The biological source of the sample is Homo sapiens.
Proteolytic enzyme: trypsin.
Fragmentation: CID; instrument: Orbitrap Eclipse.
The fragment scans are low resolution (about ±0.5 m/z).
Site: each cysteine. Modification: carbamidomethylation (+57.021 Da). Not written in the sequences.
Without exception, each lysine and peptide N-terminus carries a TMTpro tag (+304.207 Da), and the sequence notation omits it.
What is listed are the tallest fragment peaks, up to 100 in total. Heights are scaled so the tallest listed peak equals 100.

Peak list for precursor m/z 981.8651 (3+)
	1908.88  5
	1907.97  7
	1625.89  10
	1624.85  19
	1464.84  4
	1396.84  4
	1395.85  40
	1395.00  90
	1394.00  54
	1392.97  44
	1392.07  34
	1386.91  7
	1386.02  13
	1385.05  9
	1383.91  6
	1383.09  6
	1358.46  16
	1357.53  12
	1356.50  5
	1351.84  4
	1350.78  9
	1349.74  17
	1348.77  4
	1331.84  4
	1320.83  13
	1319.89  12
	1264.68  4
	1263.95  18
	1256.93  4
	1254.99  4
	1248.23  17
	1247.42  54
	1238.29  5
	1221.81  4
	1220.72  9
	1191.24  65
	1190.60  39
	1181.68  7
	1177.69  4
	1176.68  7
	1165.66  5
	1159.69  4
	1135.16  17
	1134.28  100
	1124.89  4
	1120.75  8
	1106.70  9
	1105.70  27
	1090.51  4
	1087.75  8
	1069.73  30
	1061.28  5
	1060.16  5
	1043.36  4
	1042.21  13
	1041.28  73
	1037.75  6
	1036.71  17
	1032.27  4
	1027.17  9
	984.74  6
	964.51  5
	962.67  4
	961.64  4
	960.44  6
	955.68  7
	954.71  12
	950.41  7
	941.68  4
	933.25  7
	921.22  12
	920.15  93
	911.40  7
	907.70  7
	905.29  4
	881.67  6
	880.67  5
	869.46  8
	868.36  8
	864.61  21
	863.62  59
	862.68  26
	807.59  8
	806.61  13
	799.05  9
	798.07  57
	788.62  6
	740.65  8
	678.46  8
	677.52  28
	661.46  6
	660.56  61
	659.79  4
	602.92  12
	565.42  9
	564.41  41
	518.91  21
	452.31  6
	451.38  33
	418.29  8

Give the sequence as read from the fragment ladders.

Precursor neutral mass is 2942.573 Da (m/z 981.8651, charge state 3+).

y series, read from the C-terminus, beginning at water plus a proton (19.018):
y1 451.38: +432.36 = K(+304.21)
y2 564.41: +113.03 = L/I
y3 677.52: +113.11 = L/I
y4 806.61: +129.09 = E
y5 863.62: +57.01 = G
y7 1105.70: +242.08 = possibly E + L/I, or N + Q
y8 1220.72: +115.02 = D
y9 1349.74: +129.02 = E
y10 1464.84: +115.10 = D
y11 1624.85: +160.01 = C(+57.02)
y? 1907.97: +283.12 = possibly P + W
Mass difference, last y ion to MH+: 1035.61 = an unread stretch

b-ion ladder, read starting at the N-terminus, from a single proton (1.007):
b1 418.29: +417.28 = L/I with the terminal +304.21
b3 907.70: +489.41 = possibly G + K(+304.21)
b4 1036.71: +129.01 = E
b? 1319.89: +283.18 = possibly P + W

Result: L<489.41>E<283.18>CDED<242.08>GELLK, incomplete where a mass is shown. I and L are not distinguished.

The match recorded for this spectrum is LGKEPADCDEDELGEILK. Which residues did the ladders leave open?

The gap of 489.41 is GK(tmtpro), calculated 489.324.
The gap of 283.18 is PAD, calculated 283.117.
The gap of 242.08 is EL, calculated 242.127.
The peptide's calculated mass is 2942.573 Da.

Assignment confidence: near certain, 99%
Assigned peaks:
ion	m/z
b1	418.29
y1	451.38
y1 13C	452.31
b4++	518.91
y2	564.41
y2 13C	565.42
b6++	602.92
b7++	660.56
y3	677.52
y3 13C	678.46
y4-H2O	788.62
b9++	798.07
y4	806.61
y4 13C	807.59
b10++	862.68
y5	863.62
y5 13C	864.61
b3	907.70
b11++	920.15
y14++	954.71
b12++	984.74
b4	1036.71
b4 13C	1037.75
b13++	1041.28
b14++	1069.73
y7-H2O	1087.75
y7	1105.70
y7 13C	1106.70
b15++	1134.28
b16-H2O++	1181.68
b16++	1190.60
y8	1220.72
y8 13C	1221.81
b17-H2O++	1238.29
b17++	1247.42
y17++	1263.95
b7	1319.89
y9	1349.74
y9 13C	1350.78
y10	1464.84
y11	1624.85
y11 13C	1625.89
y14	1907.97
y14 13C	1908.88